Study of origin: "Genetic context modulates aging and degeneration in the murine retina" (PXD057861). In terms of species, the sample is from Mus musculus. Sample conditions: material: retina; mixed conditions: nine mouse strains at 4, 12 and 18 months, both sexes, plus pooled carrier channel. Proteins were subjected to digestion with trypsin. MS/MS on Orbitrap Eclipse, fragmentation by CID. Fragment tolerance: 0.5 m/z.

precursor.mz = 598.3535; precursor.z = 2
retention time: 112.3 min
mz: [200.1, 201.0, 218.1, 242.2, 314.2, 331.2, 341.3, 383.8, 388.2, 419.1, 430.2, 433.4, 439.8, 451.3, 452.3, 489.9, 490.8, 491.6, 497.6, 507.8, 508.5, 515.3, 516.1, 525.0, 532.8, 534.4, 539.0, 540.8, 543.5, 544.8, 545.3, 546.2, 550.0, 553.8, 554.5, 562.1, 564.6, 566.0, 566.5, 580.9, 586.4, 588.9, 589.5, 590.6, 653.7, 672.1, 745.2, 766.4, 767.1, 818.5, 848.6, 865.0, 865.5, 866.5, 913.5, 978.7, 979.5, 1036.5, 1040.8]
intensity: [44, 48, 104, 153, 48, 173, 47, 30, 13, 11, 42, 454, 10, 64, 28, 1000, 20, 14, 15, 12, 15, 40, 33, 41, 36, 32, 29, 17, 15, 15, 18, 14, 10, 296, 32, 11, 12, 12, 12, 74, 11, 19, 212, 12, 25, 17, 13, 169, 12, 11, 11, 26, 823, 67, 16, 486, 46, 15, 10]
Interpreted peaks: y2 +QA 218.1; y3 +L 331.2; y4 +V 430.2; b1 +(tmtpro)-F 452.3; b4 +SNL 766.4; b5 +V 865.5; b6 +L 978.7; y2-18 200.1; y2-17 201.0; y3-17 314.2; p-18^2 589.5; b5 iso1 866.5; b6 iso1 979.5
Top candidate: (tmtpro)-FSNLVLQA
Probability: 99%
Molecular formula: C49[13C]7H91N11[15N]2O15; Error: -0.7 ppm; Matched intensity: 45%; Source protein: Vesicle-fusing ATPase (Nsf, P46460); Observed mass: 1194.692 Da; Cleavage: one end was not made by the enzyme; Residues whose order the peaks leave open: S2-L4, Q7-A8